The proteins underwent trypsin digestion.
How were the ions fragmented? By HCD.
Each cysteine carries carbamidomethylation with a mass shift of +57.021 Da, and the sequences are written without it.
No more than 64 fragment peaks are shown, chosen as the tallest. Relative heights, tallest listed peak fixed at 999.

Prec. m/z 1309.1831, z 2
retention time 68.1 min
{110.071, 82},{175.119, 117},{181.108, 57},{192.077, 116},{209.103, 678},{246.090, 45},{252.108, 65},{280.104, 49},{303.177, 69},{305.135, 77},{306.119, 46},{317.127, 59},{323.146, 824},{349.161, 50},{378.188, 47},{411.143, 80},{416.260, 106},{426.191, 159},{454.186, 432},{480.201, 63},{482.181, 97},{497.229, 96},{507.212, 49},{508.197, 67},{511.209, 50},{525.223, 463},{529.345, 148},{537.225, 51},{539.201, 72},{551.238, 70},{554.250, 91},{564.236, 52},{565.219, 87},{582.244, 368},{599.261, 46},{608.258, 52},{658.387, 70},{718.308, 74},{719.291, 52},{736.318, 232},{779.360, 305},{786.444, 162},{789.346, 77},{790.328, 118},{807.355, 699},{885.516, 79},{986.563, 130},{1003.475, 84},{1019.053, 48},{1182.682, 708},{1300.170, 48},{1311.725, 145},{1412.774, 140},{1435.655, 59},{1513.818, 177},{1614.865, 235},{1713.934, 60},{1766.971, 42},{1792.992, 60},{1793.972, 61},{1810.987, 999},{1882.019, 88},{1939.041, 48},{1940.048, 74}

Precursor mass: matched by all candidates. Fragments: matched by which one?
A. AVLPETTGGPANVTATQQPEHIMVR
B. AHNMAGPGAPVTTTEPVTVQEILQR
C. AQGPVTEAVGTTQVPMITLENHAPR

Answer: B (AHNMAGPGAPVTTTEPVTVQEILQR). The number of matched b and y ions is 1 for A, 26 for B and 1 for C.

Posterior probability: 99%
Annotated peaks: 1810.987 = y(16); 323.146 = b(3); 1182.682 = y(10); 807.355 = b(9); 209.103 = b(2); 525.223 = b(5); 454.186 = b(4); 582.244 = b(6); 779.360 = a(9); 1614.865 = y(14); 736.318 = b(8); 1513.818 = y(13); 786.444 = y(6); 426.191 = a(4); 529.345 = y(4); 1311.725 = y(11); 1412.774 = y(12); 986.563 = y(8); 790.328 = b(9)-17; 175.119 = y(1); 416.260 = y(3); 497.229 = a(5); 554.250 = a(6); 1882.019 = y(17); 565.219 = b(6)-17; 1003.475 = b(11); 110.071 = immonium H; 885.516 = y(7); 789.346 = b(9)-18; 305.135 = b(3)-18; 718.308 = b(8)-18; 1940.048 = y(18)+i; 658.387 = y(5); 303.177 = y(2); 508.197 = b(5)-17; 252.108 = internal HN; 1793.972 = y(16)-17; 1713.934 = y(15); 1792.992 = y(16)-18; 1435.655 = b(15); 317.127 = internal NMA; 181.108 = a(2); 564.236 = b(6)-18; 719.291 = b(8)-17; 507.212 = b(5)-18; 1939.041 = y(18); 1300.170 = prec-18(2+); 306.119 = b(3)-17; 246.090 = internal NM